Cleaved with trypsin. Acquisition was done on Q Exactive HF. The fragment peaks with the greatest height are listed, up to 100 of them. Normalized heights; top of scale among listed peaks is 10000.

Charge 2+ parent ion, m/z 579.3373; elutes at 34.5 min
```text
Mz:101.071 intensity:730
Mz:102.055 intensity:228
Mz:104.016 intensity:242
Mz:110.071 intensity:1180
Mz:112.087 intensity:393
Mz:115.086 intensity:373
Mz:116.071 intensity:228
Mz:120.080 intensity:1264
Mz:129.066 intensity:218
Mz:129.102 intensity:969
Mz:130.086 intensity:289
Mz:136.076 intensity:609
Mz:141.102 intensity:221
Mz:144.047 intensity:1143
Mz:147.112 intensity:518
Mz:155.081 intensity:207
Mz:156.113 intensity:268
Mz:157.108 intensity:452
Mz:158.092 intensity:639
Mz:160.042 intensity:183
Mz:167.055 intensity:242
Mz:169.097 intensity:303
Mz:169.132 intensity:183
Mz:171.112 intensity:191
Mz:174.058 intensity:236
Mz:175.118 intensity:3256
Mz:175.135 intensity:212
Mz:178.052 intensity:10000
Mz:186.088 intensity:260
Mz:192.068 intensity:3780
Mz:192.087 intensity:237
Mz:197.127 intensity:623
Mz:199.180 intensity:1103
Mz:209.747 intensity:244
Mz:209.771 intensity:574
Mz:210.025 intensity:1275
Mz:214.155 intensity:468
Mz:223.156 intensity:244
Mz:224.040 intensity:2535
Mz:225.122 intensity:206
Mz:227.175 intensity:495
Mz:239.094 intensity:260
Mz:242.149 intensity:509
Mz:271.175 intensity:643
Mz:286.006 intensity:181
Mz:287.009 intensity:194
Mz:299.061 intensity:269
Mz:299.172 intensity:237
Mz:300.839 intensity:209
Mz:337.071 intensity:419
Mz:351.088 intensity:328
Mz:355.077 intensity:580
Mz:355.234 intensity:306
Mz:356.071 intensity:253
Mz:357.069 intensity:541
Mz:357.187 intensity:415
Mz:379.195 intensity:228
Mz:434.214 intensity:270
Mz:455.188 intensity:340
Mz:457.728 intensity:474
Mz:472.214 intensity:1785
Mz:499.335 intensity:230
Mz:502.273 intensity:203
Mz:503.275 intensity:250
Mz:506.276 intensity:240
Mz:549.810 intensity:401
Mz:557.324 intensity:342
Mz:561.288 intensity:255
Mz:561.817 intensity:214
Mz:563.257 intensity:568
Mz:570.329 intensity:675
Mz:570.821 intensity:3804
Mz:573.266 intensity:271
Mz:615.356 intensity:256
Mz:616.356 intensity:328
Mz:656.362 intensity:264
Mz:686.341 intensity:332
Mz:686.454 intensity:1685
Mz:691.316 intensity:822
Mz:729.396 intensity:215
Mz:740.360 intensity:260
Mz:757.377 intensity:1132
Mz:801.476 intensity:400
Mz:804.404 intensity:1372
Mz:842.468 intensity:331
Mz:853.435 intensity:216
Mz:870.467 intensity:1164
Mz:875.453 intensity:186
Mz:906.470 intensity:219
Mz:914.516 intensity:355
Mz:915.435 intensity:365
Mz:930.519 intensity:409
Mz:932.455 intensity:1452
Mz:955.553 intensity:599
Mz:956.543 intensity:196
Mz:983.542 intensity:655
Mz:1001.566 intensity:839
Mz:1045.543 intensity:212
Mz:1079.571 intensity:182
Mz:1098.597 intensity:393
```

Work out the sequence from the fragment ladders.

The precursor ion at m/z 579.3373 carries charge 2+, so its neutral mass is 1156.660 Da.

y series from the C-terminal end, starting value H2O + H+ (19.018):
y1 175.118: +156.100 = R
y ion 686.454: +511.336 = a stretch that the mass alone does not identify
y ion 801.476: +115.022 = D
y ion 930.519: +129.043 = E
y ion 1001.566: +71.047 = A
End of the y ladder to MH+: 156.10 = R

b ions: N-terminus first, starting mass one proton (1.007):
b ion 357.187: +356.180 = a stretch that the mass alone does not identify
b ion 472.214: +115.027 = D
b ion 573.266: +101.052 = T
b ion 686.341: +113.075 = L/I
b ion 757.377: +71.036 = A
b ion 870.467: +113.090 = L/I
b ion 983.542: +113.075 = L/I
From the last b ion to the whole peptide (MH+ - H2O): 156.11 = R

Answer: the peptide is RAEDTLALLR, with calculated mass 1156.656 Da. The steps do not tell L from I, so the letters chosen there are not shown by the ladders.

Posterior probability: 99%
Fragment ions: 175.118 [y1], 686.454 [y6], 801.476 [y7], 930.519 [y8], 1001.566 [y9], 357.187 [b3], 472.214 [b4], 573.266 [b5], 686.341 [b6], 757.377 [b7], 379.195 [b7²⁺], 870.467 [b8], 983.542 [b9], 157.108 [y1-H2O], 158.092 [y1-NH3], 271.175 [y2-NH3], 455.188 [b4-NH3], 740.360 [b7-NH3], 853.435 [b8-NH3], 842.468 [a8], 955.553 [a9], 570.329 [p-H2O²⁺], 570.821 [p-NH3²⁺], 102.055 [immonium E], 112.087 [immonium R-NH3]